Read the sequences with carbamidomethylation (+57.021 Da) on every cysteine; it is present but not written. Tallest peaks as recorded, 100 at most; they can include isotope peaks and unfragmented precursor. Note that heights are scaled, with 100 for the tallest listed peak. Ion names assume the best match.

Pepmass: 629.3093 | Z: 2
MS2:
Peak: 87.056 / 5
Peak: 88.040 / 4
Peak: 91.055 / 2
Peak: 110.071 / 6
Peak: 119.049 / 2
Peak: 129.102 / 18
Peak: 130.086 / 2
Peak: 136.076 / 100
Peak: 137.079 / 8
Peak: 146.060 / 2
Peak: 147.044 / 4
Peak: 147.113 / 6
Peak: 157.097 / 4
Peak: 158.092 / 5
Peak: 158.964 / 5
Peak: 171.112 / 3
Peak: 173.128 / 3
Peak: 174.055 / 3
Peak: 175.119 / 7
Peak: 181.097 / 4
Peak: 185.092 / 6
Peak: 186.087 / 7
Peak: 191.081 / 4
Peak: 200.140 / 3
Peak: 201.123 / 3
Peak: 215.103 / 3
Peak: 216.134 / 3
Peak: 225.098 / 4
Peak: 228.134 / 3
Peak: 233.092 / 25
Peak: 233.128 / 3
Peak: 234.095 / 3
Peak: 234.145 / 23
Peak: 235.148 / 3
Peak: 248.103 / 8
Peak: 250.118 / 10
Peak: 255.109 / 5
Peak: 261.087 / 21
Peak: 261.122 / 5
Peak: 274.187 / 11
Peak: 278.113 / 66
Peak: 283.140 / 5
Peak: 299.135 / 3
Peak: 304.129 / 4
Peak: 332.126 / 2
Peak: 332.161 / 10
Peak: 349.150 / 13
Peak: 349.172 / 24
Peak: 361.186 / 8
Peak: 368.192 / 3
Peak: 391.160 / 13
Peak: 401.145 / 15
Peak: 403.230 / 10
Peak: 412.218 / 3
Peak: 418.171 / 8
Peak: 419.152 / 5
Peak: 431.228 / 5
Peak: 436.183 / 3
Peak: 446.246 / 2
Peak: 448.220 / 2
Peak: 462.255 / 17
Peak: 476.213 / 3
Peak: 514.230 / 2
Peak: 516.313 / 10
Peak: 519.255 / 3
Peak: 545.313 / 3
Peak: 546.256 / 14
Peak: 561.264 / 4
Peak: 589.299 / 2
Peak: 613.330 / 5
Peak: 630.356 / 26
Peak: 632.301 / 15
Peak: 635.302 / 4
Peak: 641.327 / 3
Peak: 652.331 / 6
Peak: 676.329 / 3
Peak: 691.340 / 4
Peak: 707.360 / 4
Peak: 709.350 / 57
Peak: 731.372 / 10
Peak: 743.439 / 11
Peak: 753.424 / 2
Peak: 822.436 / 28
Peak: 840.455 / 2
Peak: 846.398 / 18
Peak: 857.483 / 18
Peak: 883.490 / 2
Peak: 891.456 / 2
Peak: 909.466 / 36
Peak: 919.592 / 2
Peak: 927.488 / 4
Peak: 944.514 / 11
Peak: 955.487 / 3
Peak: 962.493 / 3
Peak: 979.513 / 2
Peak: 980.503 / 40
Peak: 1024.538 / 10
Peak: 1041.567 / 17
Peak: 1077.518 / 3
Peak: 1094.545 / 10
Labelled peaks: 147.113 y1 +K; 234.145 y2 +S; 349.172 y3 +D; 462.255 y4 +I; 652.331 y5 +W(+3.99); 709.350 y6 +G; 822.436 y7 +I; 980.503 y9 +AS; 1094.545 y10 +N; 278.113 b2 +YN; 349.150 b3 +A; 436.183 b4 +S; 129.102 y1-H2O; 130.086 y1-NH3; 216.134 y2-H2O; 635.302 y5-NH3; 691.340 y6-H2O; 962.493 y9-H2O; 1077.518 y10-NH3; 261.087 b2-NH3; 332.126 b3-NH3; 418.171 b4-H2O; 419.152 b4-NH3; 250.118 a2; 158.092 int(NA-CO); 171.112 int(IG); 173.128 int(SI-CO); 186.087 int(NA); 201.123 int(SI); 248.103 int(GW(+3.99)); 361.186 int(IGW(+3.99)); 448.220 int(SIGW(+3.99)); 476.213 int(GW(+3.99)ID); 87.056 N immonium; 88.040 D immonium; 136.076 Y immonium; 137.079 Y immonium isotope; 235.148 y2 isotope
Rank 1: YNASIGW(+3.99)IDSK
Confidence: 0.90
Modified residues: oxidation to kynurenine on W7
Precursor error: +0.3 ppm
Matched intensity: 56%
Backbone bonds with an ion: 10 of 10
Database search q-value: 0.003
Observed mass: 1256.604 Da

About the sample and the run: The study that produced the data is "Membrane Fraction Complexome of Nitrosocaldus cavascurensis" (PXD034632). Sample organism: Candidatus Nitrosocaldus cavascurensis. Conditions of this sample: material: cell membrane fraction; medium: freshwater medium with 1 mM ammonium chloride and 1 mM pyruvate; setting: bioreactor batch culture at 68 °C, pH 7.0; extract: n-dodecyl-beta-D-maltoside solubilized membrane proteins, blue-native PAGE gel bands. Cleavage enzyme: trypsin. MS/MS acquired on Q Exactive HF. These are deconvoluted peaks, so an ion of higher charge, the precursor included, can appear at its 1+ m/z.